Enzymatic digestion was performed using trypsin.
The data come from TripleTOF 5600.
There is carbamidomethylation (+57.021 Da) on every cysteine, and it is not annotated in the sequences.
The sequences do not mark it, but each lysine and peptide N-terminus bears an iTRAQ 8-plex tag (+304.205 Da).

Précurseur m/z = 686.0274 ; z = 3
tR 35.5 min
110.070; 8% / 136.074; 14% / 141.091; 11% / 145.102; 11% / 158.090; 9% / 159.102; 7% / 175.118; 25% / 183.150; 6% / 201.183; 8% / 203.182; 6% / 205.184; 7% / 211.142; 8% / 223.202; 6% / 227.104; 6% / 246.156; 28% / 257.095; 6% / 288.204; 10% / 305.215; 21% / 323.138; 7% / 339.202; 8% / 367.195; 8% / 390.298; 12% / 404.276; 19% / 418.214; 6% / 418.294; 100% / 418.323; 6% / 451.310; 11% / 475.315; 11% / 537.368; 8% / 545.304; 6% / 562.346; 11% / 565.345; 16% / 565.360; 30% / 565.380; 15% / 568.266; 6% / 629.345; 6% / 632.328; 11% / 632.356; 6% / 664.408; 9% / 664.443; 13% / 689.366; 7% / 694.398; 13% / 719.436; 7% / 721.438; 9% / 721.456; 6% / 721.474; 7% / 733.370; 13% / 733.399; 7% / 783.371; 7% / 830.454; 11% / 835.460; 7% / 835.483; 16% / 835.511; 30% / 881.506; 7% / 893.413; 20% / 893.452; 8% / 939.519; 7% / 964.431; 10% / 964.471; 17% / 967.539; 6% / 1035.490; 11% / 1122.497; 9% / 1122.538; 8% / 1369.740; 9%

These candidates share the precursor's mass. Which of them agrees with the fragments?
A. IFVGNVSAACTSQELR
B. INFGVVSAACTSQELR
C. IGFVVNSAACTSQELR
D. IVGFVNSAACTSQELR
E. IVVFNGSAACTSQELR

The answer is A, IFVGNVSAACTSQELR. Matched b and y ions stand at 15 for A, 12 for B, 13 for C, 12 for D and 11 for E.

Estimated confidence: 0.99
Annotation: y1 (175.118), y2 (288.204), y4 (545.304), y5 (632.328), y6 (733.370), y6++ (367.195), y7 (893.413), y8 (964.471), y9 (1035.490), y10 (1122.538), b1 (418.294), b2 (565.360), b3 (664.443), b4 (721.456), b5 (835.511), y1-NH3 (158.090), a1 (390.298), a2 (537.368), whole tag (305.215)